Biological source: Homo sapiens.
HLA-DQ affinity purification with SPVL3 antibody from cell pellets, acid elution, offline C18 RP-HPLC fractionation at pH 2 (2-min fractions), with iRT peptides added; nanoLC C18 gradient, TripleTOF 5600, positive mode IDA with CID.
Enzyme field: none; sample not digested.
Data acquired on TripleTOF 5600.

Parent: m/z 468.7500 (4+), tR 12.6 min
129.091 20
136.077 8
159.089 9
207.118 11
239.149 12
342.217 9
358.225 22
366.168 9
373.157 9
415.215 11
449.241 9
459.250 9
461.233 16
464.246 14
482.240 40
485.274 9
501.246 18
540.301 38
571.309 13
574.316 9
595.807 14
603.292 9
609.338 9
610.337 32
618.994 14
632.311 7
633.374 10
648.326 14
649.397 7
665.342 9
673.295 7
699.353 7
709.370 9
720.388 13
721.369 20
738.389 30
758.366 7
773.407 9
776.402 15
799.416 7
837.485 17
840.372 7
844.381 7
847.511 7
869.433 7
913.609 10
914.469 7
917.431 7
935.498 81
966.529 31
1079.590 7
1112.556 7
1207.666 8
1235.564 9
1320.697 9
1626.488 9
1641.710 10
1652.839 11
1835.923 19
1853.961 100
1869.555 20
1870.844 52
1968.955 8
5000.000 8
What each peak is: y4 482.240; y5 +K 610.337; y6 +Q 738.389; y7 +V 837.485; y8 +E 966.529; y9 +I 1079.590; y9++ 540.301; y10 +Q 1207.666; b5 665.342; b11+++ 464.246; y6-H2O 720.388; y6-NH3 721.369; y10-NH3++ 595.807; b4-NH3 501.246; b5-NH3 648.326; b6-NH3 776.402; internal EVQK 485.274; Y immonium 136.077
Ranking:
- QFKNFQIEVQKGRYS, probability 99%
Modifications: none; Elemental formula: C85H130N24O24; Monoisotopic mass: 1870.9690 Da; Bond coverage: 7 of 14; Measured neutral mass: 1870.971 Da; Stretches of unproven order: Q1-F5, G12-S15